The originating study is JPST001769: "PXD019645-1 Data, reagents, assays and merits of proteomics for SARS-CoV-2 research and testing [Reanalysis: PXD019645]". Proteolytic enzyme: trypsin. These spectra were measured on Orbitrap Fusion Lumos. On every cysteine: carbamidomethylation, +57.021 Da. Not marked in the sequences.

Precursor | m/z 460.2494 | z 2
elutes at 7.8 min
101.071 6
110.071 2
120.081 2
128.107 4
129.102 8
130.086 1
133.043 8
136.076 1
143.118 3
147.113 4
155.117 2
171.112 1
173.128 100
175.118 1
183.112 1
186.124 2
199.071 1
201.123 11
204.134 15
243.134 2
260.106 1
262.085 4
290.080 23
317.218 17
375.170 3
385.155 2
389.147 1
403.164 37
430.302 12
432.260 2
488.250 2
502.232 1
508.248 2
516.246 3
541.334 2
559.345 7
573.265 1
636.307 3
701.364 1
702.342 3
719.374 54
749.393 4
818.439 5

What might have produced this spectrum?
TVCELLGK
Assignment confidence: 99%
Not ruled out: none

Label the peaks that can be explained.
129.10 -> y1-H2O; 130.09 -> y1-NH3; 133.04 -> imm C(cam); 143.12 -> int. LG-CO; 147.11 -> y1; 171.11 -> int. LG; 173.13 -> a2; 183.11 -> b2-H2O; 186.12 -> y2-H2O; 201.12 -> b2; 204.13 -> y2; 243.13 -> int. EL; 260.11 -> int. VC; 262.09 -> int. CE-CO; 290.08 -> int. CE; 317.22 -> y3; 385.16 -> int. CEL-H2O; 389.15 -> int. VCE; 403.16 -> int. CEL; 430.30 -> y4; 502.23 -> int. VCEL; 516.25 -> int. CELL; 541.33 -> y5-H2O; 559.35 -> y5; 701.36 -> y6-H2O; 702.34 -> y6-NH3; 719.37 -> y6; 818.44 -> y7

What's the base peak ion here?
The peak at m/z 173.128 is a2: the first 2 residues (TV), charge 1+, minus CO.

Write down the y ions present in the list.
y1, y2, y3, y4, y5, y6 and y7.

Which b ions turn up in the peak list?
b2.

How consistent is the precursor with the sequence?
The m/z should be 460.2495 in theory, so the error is -0.2 ppm.